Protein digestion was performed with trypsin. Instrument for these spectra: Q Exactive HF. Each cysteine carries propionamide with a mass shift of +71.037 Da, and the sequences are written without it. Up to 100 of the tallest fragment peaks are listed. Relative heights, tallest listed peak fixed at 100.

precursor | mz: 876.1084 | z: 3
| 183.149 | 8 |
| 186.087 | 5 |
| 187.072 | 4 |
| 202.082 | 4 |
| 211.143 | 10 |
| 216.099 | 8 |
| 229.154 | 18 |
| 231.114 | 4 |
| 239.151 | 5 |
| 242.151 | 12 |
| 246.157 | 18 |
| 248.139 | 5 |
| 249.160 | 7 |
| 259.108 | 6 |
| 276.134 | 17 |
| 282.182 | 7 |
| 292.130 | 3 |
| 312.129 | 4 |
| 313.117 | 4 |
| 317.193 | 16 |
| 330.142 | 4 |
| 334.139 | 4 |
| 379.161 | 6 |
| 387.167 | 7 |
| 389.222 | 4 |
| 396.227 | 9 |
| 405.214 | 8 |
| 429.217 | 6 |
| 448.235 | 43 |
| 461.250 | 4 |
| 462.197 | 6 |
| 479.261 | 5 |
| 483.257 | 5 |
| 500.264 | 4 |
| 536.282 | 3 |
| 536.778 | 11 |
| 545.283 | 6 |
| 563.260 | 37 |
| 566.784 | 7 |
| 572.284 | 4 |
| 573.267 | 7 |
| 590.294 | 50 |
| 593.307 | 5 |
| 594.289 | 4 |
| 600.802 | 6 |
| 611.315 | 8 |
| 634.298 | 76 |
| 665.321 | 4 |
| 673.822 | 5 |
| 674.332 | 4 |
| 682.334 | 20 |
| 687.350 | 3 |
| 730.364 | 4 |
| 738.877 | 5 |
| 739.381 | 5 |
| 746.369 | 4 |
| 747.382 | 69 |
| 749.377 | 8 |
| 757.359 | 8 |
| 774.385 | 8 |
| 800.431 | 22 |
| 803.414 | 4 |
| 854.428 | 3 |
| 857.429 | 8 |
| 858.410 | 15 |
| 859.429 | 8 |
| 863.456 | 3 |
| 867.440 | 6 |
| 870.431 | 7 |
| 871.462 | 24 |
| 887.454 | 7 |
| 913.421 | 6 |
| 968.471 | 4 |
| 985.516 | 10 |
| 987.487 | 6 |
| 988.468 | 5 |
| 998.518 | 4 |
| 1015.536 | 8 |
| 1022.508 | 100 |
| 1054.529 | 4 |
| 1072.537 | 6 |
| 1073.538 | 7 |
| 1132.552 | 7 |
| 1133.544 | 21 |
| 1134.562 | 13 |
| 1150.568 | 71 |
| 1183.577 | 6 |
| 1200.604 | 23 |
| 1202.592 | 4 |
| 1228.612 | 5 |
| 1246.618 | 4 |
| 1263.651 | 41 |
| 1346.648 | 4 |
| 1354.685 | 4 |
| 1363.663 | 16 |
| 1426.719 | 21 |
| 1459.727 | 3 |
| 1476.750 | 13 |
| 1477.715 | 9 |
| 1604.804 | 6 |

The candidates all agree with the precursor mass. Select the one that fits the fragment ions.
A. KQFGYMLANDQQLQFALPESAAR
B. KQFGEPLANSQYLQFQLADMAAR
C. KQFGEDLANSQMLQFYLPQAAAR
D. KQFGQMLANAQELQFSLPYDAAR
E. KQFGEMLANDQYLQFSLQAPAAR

Answer: B
In terms of matched b and y ions, the counts are 4 for A, 25 for B, 4 for C, 8 for D and 4 for E.

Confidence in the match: confident
Annotated peaks: 246.157 is y2; 317.193 is y3; 448.235 is y4; 563.260 is y5; 634.298 is y6; 747.382 is y7; 1022.508 is y9; 1150.568 is y10; 1263.651 is y11; 1426.719 is y12; 461.250 is b4; 590.294 is b5; 687.350 is b6; 800.431 is b7; 871.462 is b8; 985.516 is b9; 1072.537 is b10; 536.778 is b10++; 1200.604 is b11; 600.802 is b11++; 1363.663 is b12; 682.334 is b12++; 1476.750 is b13; 738.877 is b13++; 1604.804 is b14; 730.364 is y7-NH3; 857.429 is y8-H2O; 858.410 is y8-NH3; 429.217 is y8-H2O++; 1132.552 is y10-H2O; 1133.544 is y10-NH3; 566.784 is y10-H2O++; 1246.618 is y11-NH3; 239.151 is b2-H2O; 572.284 is b5-H2O; 573.267 is b5-NH3; 1054.529 is b10-H2O; 1183.577 is b11-NH3; 1346.648 is b12-NH3; 673.822 is b12-NH3++; 1459.727 is b13-NH3; 867.440 is b15-H2O++; 870.431 is p-NH3+++; 183.149 is internal PL-CO; 186.087 is internal AN; 187.072 is internal GE; 202.082 is internal NS; 211.143 is internal PL; 216.099 is internal SQ; 242.151 is internal LQ; 248.139 is internal QF-CO; 276.134 is internal QF; 282.182 is internal PLA; 292.130 is internal QY; 312.129 is internal NSQ-H2O; 330.142 is internal NSQ; 334.139 is internal FGE; 379.161 is internal SQY; 396.227 is internal PLAN; 405.214 is internal QYL; 462.197 is internal QFGE; 483.257 is internal PLANS; 611.315 is internal PLANSQ; 739.381 is b13++ isotope; 1073.538 is b10 isotope